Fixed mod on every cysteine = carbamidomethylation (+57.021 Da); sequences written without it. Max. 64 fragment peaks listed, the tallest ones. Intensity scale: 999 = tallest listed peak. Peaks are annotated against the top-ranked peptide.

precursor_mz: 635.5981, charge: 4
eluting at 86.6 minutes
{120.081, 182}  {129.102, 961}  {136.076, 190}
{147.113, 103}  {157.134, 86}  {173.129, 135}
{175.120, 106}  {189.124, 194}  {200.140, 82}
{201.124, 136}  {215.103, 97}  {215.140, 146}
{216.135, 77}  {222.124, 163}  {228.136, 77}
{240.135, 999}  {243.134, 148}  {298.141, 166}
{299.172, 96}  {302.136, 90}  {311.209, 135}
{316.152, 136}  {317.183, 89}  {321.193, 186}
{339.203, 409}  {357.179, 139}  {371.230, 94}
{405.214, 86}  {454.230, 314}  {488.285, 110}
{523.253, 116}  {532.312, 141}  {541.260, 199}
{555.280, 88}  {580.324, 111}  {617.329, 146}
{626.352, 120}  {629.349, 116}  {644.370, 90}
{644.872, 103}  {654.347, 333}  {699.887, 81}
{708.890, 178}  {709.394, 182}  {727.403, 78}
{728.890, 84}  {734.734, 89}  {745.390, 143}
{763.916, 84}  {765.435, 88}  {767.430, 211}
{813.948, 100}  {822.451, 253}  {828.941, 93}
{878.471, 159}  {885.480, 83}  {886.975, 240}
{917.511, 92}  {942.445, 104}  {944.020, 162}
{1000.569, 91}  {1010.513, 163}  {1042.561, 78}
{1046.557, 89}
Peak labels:
189.12: y2
317.18: y3
532.31: y5
917.51: y8
1046.56: y9
580.32: y10++
644.37: y11++
708.89: y12++
765.44: y13++
822.45: y14++
886.98: y15++
629.35: y16+++
240.14: b2
339.20: b3
454.23: b4
541.26: b5
654.35: b6
767.43: b7
1010.51: b9
299.17: y3-H2O
699.89: y12-H2O++
813.95: y14-NH3++
222.12: b2-H2O
321.19: b3-H2O
523.25: b5-H2O
878.47: b8-H2O
311.21: a3
626.35: a6
173.13: internal SL-CO
200.14: internal NL-CO
201.12: internal SL
215.10: internal VD
215.14: internal LE-CO
216.14: internal SK
228.14: internal NL
243.13: internal LE
298.14: internal DSL-H2O
302.14: internal VDS
316.15: internal DSL
357.18: internal LEN
371.23: internal LEK
644.87: y11++ isotope
709.39: y12++ isotope
Match: [Gln->pyro-Glu]-QKVDSLLENLEKIEKEQSKQAV
Confidence: 99%
Close rivals: nothing close
Formula: C110H187N29O39 | Calculated mass: 2538.3541 Da | Share of listed intensity explained: 70% | Cleavages seen: 16 of 21 | Protein match: Heterogeneous nuclear ribonucleoproteins C1/C2 (HNRNPC, P07910) | Protein positions: 205-226 | Protein's organism: Homo sapiens

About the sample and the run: Organism: Homo sapiens. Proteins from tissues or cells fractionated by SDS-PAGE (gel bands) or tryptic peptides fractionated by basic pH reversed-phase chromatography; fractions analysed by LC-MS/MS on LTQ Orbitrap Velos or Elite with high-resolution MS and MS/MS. Experimental condition: clinical group: histologically normal; time: fetal; material: liver; extract: basic reversed-phase peptide fractionation; method: basic reversed-phase fractionation, LTQ Orbitrap Elite; fraction: 12. The method of fragmentation was HCD.